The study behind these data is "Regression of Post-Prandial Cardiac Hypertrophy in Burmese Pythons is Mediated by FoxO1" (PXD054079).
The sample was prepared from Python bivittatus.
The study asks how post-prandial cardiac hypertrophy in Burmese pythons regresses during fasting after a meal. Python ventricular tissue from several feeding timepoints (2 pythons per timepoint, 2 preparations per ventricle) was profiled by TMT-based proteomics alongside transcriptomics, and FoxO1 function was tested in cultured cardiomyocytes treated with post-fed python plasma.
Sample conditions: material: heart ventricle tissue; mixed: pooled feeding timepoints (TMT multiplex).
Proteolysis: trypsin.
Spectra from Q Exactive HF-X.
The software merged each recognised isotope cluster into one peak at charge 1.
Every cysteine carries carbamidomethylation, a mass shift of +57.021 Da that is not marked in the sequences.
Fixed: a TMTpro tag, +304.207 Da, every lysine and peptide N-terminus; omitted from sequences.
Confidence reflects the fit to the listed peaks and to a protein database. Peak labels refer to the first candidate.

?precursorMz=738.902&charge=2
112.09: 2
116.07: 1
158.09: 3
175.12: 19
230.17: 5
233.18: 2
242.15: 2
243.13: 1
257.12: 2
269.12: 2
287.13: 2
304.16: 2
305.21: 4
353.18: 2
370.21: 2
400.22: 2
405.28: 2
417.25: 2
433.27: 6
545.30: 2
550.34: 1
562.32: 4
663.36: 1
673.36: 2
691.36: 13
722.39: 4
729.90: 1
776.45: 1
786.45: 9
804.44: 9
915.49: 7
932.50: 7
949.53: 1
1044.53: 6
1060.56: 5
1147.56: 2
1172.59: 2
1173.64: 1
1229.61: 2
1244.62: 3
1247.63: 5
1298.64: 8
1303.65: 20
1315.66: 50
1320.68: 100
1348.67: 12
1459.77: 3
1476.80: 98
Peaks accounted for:
y1 +R	175.12
y2 +E	304.16
y3 +L	417.25
y4 +Q	545.30
y5 +Q	673.36
y6 +L	786.45
y7 +E	915.49
y8 +E	1044.53
b1 +Q	433.27
b2 +E	562.32
b3 +E	691.36
b4 +L	804.44
b5 +Q	932.50
b6 +Q	1060.56
b7 +L	1173.64
y1-17	158.09
y2-17	287.13
y3-17	400.22
a1	405.28
a3	663.36
a4	776.45
precursor-18(2+)	729.90
precursor	1476.80
internal LQQ	370.21
imm. R-17	112.09
whole tag	305.21
Potential peptides:
  QEELQQLER [99%]
Modified residues: only the fixed ones; Intensity explained: 48%; Bonds covered: 8 of 8; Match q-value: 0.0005; Residues whose order the peaks leave open: none